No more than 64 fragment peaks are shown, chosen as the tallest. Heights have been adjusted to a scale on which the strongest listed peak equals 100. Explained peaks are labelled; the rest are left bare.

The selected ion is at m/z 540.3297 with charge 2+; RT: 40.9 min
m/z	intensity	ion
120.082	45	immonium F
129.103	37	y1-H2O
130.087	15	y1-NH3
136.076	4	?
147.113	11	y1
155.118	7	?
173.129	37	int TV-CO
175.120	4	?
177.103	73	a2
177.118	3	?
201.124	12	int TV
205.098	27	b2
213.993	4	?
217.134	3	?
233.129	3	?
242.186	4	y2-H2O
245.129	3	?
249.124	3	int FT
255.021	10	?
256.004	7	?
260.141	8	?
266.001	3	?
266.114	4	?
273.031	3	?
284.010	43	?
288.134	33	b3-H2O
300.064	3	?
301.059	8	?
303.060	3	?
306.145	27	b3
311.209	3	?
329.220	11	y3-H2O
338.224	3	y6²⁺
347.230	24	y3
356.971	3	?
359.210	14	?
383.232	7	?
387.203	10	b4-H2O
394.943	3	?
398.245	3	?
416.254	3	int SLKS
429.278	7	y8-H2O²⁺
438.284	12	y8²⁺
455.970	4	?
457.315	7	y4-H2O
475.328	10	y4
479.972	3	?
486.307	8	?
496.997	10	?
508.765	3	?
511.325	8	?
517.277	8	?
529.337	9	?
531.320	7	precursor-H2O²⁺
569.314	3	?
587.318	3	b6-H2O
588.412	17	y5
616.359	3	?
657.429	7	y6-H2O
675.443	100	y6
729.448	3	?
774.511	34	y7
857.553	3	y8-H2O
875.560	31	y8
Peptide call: GFTVSLKSLK
P(correct): 99%
Monoisotopic mass: 1078.6386 Da
Bond coverage: 7 of 9
Protein match: PWWP domain-containing DNA repair factor 3A (PWWP3A, Q2TAK8)
Observed mass: 1078.645 Da

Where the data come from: The sample was sourced from Homo sapiens. Cleaved with trypsin. Ions fragmented via HCD.